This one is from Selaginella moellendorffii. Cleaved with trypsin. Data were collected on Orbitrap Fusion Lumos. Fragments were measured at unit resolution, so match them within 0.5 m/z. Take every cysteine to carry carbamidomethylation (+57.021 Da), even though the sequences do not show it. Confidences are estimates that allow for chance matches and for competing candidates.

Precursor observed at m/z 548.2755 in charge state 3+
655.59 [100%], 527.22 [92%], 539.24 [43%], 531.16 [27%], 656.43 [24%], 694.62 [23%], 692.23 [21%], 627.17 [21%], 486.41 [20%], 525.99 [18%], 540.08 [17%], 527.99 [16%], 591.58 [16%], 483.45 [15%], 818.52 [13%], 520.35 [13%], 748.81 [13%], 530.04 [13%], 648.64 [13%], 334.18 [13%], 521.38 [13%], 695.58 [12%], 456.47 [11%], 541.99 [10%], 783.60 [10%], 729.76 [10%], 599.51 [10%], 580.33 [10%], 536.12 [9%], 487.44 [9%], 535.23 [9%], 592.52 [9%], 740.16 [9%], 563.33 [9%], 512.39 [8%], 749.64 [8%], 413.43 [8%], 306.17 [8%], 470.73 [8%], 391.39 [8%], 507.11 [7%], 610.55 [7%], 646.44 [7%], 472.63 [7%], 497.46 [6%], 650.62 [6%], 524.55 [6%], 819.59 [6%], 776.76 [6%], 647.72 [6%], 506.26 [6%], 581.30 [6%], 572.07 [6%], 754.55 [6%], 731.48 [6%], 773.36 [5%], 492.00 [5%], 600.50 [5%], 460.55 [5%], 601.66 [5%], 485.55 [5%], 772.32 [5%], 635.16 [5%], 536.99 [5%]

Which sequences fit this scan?
M(ox)WGALQDMPHLLSK, 0.98

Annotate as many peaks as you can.
ion	m/z
a2	306.17
b2	334.18
b3	391.39
y7^2+	413.43
y4	460.55
y9^2+	535.23
y10^2+	591.58
y11^2+	627.17
y12^2+	655.59
y6	694.62
y6 iso1	695.58
y13^2+ or b13^2+	748.81
b7	818.52
b7 iso1	819.59

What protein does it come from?
Bet v I/Major latex protein domain-containing protein (SELMODRAFT_415117, D8RV30), residues 18 to 31.

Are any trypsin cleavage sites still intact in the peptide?
No missed sites.

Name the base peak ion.
What appears at m/z 655.59 is y12^2+, namely the last 12 residues (GALQDMPHLLSK), charge 2+.